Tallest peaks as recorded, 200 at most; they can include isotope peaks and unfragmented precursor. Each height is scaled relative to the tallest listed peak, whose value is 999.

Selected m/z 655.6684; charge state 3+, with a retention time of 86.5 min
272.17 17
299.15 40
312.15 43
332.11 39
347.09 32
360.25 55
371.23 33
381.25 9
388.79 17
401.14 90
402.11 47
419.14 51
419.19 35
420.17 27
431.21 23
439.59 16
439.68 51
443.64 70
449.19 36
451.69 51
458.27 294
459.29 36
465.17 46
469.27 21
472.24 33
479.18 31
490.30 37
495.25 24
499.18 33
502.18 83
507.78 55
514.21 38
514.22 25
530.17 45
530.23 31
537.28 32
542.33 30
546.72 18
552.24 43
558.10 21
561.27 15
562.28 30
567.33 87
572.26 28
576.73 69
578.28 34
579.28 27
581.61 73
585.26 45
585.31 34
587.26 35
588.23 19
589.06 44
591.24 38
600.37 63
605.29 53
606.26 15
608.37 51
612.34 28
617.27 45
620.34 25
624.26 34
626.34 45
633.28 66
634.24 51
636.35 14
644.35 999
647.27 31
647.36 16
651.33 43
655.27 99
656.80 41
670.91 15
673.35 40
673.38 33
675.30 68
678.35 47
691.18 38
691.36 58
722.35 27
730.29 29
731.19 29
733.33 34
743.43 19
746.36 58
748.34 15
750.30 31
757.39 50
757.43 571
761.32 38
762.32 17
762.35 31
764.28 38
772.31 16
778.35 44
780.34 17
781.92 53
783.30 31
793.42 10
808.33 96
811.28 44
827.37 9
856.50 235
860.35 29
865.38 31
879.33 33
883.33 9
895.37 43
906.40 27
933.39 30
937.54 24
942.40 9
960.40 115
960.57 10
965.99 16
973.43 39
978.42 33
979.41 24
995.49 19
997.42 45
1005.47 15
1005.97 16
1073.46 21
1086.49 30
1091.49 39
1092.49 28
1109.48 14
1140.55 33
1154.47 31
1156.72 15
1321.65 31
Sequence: FTDITDDSTLVIWSVPR
Chance of being right: 99%
Molecular formula: C89H137N21O29 | Calculated mass: 1963.9891 Da | Precursor mass error: -2.9 ppm | Cleavages seen: 8 of 16 | Precursor neutral mass: 1963.983 Da
Fragment matches: 272.17 (y2), 332.11 (internal TDD), 419.14 (internal TDDS), 431.21 (internal TDIT), 458.27 (y4), 578.28 (b5), 626.34 (y5-H2O), 644.35 (y5), 675.30 (b6-H2O), 757.43 (y6), 780.34 (a7), 808.33 (b7), 856.50 (y7), 895.37 (b8), 1091.49 (b10-H2O), 1092.49 (b10-H2O+i), 1321.65 (b12)

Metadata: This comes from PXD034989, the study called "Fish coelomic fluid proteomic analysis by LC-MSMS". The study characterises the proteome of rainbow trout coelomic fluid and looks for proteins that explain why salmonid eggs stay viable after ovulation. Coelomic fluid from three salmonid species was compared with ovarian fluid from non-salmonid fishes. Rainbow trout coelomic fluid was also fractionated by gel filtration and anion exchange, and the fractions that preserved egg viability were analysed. Protease: trypsin. Instrument used: timsTOF Pro.